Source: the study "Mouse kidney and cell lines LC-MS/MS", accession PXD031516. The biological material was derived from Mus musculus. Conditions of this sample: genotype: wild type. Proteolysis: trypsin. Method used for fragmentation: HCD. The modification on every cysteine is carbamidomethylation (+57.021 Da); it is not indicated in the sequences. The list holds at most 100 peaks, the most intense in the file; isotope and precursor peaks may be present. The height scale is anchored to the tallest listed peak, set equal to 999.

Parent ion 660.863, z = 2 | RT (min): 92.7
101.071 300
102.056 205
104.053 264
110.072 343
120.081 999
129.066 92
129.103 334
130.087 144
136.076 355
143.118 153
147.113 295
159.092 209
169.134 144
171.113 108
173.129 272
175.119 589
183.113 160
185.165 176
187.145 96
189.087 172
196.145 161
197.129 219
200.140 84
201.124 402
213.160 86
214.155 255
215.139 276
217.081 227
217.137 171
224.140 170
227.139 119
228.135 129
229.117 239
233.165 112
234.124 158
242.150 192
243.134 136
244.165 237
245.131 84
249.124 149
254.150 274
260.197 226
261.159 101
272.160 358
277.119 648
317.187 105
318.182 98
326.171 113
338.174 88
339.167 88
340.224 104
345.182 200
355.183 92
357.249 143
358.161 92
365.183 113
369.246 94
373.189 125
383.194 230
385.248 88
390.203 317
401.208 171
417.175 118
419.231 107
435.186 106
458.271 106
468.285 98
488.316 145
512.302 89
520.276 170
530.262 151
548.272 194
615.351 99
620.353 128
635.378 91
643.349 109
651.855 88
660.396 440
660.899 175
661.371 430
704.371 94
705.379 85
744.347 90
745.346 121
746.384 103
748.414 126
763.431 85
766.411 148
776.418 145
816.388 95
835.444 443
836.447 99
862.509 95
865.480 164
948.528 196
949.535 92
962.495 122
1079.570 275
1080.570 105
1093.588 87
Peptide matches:
  QLMLSQFAQVR, probability 0.90
Calculated mass: 1319.7020 Da
Bonds covered: 6 of 10
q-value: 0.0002
From protein: Ubiquitin-associated domain-containing protein 2 (Ubac2, Q8R1K1)
Position in protein: 253-263
Organism: Mus musculus
Interpreted peaks: [(175.119, "y1"), (620.353, "y5"), (748.414, "y6"), (835.444, "y7"), (948.528, "y8"), (1079.570, "y9"), (242.150, "b2"), (373.189, "b3"), (224.140, "b2-H2O"), (355.183, "b3-H2O"), (101.071, "a1"), (214.155, "a2"), (651.855, "precursor-H2O^2+"), (104.053, "immonium M"), (120.081, "immonium F"), (836.447, "y7 iso1"), (949.535, "y8 iso1"), (1080.570, "y9 iso1")]
Likely interfering peptide: VEEVVYDLSIR (2+), giving b2 229.117, b3 358.161, y6 766.411, y7 865.480, y9 1093.588